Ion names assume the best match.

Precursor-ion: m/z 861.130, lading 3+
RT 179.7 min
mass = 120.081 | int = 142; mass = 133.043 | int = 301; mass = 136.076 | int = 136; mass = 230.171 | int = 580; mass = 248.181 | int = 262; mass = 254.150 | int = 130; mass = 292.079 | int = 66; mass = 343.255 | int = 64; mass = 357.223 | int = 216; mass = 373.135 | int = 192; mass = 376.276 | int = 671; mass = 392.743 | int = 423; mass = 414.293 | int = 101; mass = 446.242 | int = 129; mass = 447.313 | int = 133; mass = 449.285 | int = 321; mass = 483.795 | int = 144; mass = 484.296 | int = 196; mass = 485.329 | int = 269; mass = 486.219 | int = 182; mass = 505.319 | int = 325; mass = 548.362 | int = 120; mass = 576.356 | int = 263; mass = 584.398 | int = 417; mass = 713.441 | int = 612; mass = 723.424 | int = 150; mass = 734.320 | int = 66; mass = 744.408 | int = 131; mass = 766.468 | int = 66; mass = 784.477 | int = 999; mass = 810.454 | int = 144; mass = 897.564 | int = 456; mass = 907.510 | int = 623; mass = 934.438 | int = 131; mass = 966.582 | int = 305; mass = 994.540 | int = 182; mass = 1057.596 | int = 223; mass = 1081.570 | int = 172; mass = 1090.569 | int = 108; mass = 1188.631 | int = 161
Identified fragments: y1 = 376.28, y2 = 505.32, y3 = 576.36, y4 = 723.42, y5 = 810.45, y6 = 907.51, y7 = 994.54, y8 = 1081.57, b1 = 343.26, b2 = 414.29, b3 = 485.33, b4 = 584.40, b5 = 713.44, b6 = 784.48, b7 = 897.56, b8 = 1057.60, b9 = 1188.63, b6-H2O = 766.47, internal C[+57.0215]M = 292.08, immonium F = 120.08, immonium C(cam) = 133.04, cleaved tag = 230.17
Candidate sequences:
  [+229.1629]-IAAVEALC[+57.0215]MLAQSSPSFAEK[+229.1629] (near certain)
PTMs: a TMT 6/10/11-plex tag on the N-terminus, carbamidomethylation on C8 and a TMT 6/10/11-plex tag on K20
Matched intensity: 68%
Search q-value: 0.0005

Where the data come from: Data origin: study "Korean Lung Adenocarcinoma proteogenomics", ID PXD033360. This one is from Homo sapiens. Conditions of this sample: material: lung tissue; clinical group: never-smoker lung adenocarcinoma without EGFR or ALK alteration; extract: tryptic peptides, high-pH reversed-phase fraction, global proteome; fraction: 23. Enzyme: trypsin. The spectra come from Q Exactive, and fragmentation was by HCD.